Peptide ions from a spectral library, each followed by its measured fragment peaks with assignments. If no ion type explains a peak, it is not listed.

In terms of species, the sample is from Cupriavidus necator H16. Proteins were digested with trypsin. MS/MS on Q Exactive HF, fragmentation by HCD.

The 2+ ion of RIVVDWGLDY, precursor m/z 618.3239
m/z 86.097 intensidad 100.0 immonium L/I
m/z 136.076 intensidad 49.2 immonium Y
m/z 143.118 intensidad 10.6 internal GL-CO
m/z 159.092 intensidad 15.1 immonium W
m/z 171.113 intensidad 13.9 internal GL
m/z 182.081 intensidad 77.0 y1
m/z 201.124 intensidad 6.3 internal LD-CO
m/z 229.118 intensidad 14.8 internal LD
m/z 279.098 intensidad 15.1 y2-H2O
m/z 286.140 intensidad 13.3 internal GLD
m/z 297.108 intensidad 73.7 y2
m/z 302.114 intensidad 4.6 internal DW
m/z 341.266 intensidad 4.7 a3
m/z 359.135 intensidad 7.2 internal DWG
m/z 369.261 intensidad 14.2 b3
m/z 440.335 intensidad 7.0 a4
m/z 468.330 intensidad 20.5 b4
m/z 472.219 intensidad 6.8 internal DWGL
m/z 583.357 intensidad 64.7 b5
m/z 609.319 intensidad 4.5 precursor-H2O++
m/z 769.436 intensidad 20.0 b6
m/z 798.460 intensidad 5.4 a7
m/z 826.458 intensidad 93.1 b7
m/z 911.546 intensidad 53.3 a8
m/z 939.541 intensidad 55.2 b8
m/z 1037.545 intensidad 4.2 b9-NH3
m/z 1054.568 intensidad 57.2 b9
Confidence: 99%